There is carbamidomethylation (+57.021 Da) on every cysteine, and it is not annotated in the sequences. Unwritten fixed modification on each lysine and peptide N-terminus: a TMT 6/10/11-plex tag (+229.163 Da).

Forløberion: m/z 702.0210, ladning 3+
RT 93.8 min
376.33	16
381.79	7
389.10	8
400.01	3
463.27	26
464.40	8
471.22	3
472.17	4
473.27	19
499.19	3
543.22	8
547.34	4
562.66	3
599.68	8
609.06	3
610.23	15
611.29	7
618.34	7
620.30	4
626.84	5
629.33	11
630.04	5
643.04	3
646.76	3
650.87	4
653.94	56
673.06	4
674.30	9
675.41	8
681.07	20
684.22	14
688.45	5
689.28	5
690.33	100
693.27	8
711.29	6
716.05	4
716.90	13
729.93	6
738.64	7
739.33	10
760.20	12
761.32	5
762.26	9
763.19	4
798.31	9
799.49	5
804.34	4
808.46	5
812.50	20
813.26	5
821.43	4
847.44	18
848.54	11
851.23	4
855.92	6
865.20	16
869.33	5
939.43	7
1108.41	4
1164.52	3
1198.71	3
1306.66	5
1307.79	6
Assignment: GYFYSPYQASTM[Oxidation]SK - 0.99
PTMs: oxidation on M12; Molecular formula: C91[13C]8H144N18[15N]2O28S; Calculated monoisotopic mass: 2103.0389 Da; Error: +1.1 ppm; Share of listed intensity explained: 46%
Peak assignments: 376.33 y(1)+, 463.27 y(2)+, 610.23 y(3)+, 711.29 y(4)+, 798.31 y(5)+, 869.33 y(6)+, 499.19 y(7)++, 629.33 y(9)++, 673.06 y(10)++, 760.20 b(4)+, 847.44 b(5)+, 618.34 b(8)++, 1306.66 b(9)+, 653.94 b(9)++, 821.43 b(12)++, 865.20 b(13)++, 693.27 y(4)-H2O+, 812.50 b(12)-H2O++, 739.33 b(11)-H2O++ or b(11)-NH3++, 464.40 y(2)+ M+1, 611.29 y(3)+ M+1, 761.32 b(4)+ M+1, 799.49 y(5)+ M+1, 848.54 b(5)+ M+1

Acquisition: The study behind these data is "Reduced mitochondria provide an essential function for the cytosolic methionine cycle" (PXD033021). Sample from Paratrimastix pyriformis. The sample: material: cells; tmt channels: differential centrifugation subcellular fractions (LOPIT). Enzymatic digestion was performed using trypsin. Note that the data were acquired on Orbitrap Fusion with CID fragmentation. Fragment tolerance: 0.5 m/z.